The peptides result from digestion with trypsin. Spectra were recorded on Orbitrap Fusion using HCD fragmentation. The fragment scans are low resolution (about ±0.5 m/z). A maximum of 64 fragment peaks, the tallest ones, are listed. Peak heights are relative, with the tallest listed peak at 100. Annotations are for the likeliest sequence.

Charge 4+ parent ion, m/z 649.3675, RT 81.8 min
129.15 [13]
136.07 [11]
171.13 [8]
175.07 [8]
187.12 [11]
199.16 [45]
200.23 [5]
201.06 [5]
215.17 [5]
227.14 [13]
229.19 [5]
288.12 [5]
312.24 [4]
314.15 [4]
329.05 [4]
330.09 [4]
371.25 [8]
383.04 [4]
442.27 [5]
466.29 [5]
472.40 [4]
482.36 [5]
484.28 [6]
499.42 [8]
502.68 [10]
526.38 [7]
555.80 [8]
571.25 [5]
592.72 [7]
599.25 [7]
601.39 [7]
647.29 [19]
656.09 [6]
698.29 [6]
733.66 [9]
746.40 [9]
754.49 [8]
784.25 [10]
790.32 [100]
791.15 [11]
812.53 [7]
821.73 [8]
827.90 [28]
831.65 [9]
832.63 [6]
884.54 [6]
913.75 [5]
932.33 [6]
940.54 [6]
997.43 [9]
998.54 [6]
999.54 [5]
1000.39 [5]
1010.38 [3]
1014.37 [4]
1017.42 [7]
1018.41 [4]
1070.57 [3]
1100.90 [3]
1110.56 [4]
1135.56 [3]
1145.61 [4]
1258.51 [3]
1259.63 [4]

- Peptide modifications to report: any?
  None.

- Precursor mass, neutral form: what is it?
  2593.441 Da, from (m/z − 1.00728) × 4.

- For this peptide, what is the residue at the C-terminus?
  That is arginine (R).

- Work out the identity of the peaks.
  y1 +R (175.07), y3 +PV (371.25), y5 +YL (647.29), y6 +V (746.40), y7++ +H (442.27), y8 +N (997.43), y8++ (499.42), y14++ (831.65), y21+++ (827.90), b2 +II (227.14), b3 +S (314.15), b8 (932.33), y20-H2O+++ (784.25), a2 (199.16), y9++ or b10-H2O++ (555.80), y12++ or b13-H2O++ (733.66), y20+++ or b14-H2O++ (790.32), Y immonium (136.07), y8 M+1 (998.54)

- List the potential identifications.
  IISLGREYPVDQLINHVYLPVR
Match confidence: 99%
Other possibilities: n/a

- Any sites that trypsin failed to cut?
  The missed-cleavage count is 1, with no cut after R6.

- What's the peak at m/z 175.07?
  The m/z 175.07 peak is y1, meaning the last residue (R), charge 1+.